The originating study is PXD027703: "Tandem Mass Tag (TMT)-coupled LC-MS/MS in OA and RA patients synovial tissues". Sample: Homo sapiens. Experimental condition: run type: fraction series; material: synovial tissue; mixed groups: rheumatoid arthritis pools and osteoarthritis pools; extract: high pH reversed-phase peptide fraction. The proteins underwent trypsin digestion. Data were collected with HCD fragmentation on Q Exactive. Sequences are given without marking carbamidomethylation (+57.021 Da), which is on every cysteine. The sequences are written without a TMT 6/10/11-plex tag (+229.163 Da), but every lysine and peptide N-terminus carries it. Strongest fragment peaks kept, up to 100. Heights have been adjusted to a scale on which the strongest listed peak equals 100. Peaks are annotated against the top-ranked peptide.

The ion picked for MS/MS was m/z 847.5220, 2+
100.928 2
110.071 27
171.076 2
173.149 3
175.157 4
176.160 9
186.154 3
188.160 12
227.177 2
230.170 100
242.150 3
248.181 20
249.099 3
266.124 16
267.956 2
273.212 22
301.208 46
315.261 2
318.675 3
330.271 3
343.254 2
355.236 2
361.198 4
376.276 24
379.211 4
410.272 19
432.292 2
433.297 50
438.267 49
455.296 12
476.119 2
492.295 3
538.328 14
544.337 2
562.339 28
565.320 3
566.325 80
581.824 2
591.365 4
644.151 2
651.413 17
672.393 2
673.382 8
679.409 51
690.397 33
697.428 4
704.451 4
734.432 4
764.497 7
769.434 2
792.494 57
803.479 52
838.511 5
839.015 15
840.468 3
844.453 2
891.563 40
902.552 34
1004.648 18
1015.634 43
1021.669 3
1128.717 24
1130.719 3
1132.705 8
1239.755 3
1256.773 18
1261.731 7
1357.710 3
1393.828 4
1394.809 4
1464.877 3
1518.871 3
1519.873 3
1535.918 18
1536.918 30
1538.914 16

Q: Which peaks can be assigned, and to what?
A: cleaved tag 230.170; b3 566.325; b5 792.494; y5 803.479; b4 679.409; y2 433.297; b2 438.267; b1 301.208; y7 1015.634; b6 891.563; y6 902.552; y4 690.397; y3 562.339; immonium H 110.071; y8 1128.717; y1 376.276; a1 273.212; a2 410.272; b7 1004.648; y9 1256.773; a4 651.413; int HQ 266.124; p-17^2 839.015; a3 538.328; b8 1132.705; a5 764.497; p-18^2 838.511; int HQI 379.211; y10 1393.828; y10^2 697.428; y9-17 1239.755; int QI 242.150; int HQIL 492.295; y4-18 672.393; int QIL 355.236; int IL 227.177

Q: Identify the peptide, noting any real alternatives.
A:
1. AHQILVLQEGK (0.99)

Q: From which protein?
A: Antigen peptide transporter 2 (TAP2, Q03519), residues 669 to 679.

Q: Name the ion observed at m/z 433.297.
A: The ion at m/z 433.297 is y2, corresponding to the last 2 residues (GK), charge 1+.